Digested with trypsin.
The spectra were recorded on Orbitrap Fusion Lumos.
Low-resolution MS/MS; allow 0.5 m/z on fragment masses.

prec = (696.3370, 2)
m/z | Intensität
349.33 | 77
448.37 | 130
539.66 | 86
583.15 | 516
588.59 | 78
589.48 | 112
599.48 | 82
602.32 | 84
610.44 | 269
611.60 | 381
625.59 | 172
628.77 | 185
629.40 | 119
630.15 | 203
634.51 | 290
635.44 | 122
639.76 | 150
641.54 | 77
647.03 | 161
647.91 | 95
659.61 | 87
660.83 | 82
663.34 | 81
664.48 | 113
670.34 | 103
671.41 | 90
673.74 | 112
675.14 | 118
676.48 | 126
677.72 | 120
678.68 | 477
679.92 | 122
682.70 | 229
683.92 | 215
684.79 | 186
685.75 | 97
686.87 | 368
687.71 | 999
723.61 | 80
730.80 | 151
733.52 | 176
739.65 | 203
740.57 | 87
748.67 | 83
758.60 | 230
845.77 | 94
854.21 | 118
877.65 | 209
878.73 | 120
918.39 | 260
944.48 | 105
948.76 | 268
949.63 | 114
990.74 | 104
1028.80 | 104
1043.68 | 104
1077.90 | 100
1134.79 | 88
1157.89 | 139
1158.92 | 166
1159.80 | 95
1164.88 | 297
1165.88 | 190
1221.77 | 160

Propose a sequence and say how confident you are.
  VASGESQVGEVDSK (confidence 99%)

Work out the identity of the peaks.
{"349.33": "y3", "448.37": "y4", "539.66": "y10++", "611.60": "y12++", "634.51": "y6", "635.44": "y6 isotope", "641.54": "b7-H2O", "647.03": "y13++", "659.61": "b7", "687.71": "prec-H2O++", "733.52": "y7", "758.60": "b8", "948.76": "y9", "949.63": "y9 isotope", "1043.68": "b11", "1134.79": "y11", "1221.77": "y12"}

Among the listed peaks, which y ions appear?
y3, y4, y6, y7, y9, y10, y11, y12 and y13.